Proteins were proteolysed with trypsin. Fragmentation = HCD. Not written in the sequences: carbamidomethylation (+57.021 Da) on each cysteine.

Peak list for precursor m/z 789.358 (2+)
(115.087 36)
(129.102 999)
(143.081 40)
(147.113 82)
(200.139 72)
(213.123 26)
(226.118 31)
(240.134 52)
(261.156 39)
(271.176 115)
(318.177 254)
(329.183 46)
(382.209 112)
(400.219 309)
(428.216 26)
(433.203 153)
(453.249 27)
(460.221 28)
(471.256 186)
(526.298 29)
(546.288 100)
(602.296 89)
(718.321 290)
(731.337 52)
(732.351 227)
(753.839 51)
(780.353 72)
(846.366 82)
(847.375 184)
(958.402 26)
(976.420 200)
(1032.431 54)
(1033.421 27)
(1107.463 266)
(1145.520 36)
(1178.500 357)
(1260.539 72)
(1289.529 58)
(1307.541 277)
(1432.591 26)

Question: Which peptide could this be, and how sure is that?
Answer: AAKEAMEDGEIDGNK
Estimated probability: 99%

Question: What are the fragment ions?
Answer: 129.102 (y1-H2O), 1178.500 (y11), 400.219 (b4), 718.321 (y13^2), 1307.541 (y12), 1107.463 (y10), 318.177 (y3), 732.351 (y7), 976.420 (y9), 471.256 (b5), 847.375 (y8), 433.203 (y4), 271.176 (b3), 382.209 (b4-H2O), 546.288 (y5), 602.296 (b6), 846.366 (b8), 147.113 (y1), 200.139 (AK internal), 1260.539 (b12), 780.353 (parent-H2O^2), 1289.529 (y12-H2O), 1032.431 (b10), 731.337 (b7), 753.839 (y14^2), 329.183 (AKE internal), 143.081 (b2), 261.156 (y2), 1145.520 (b11), 115.087 (a2), 460.221 (KEAM internal), 453.249 (b5-H2O), 958.402 (y9-H2O)

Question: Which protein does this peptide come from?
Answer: Nucleolin (NCL, P19338), residues 625 to 639.

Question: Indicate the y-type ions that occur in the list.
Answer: y1, y2, y3, y4, y5, y7, y8, y9, y10, y11, y12, y13 and y14.

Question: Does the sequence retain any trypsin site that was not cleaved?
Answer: missed=1; after K3.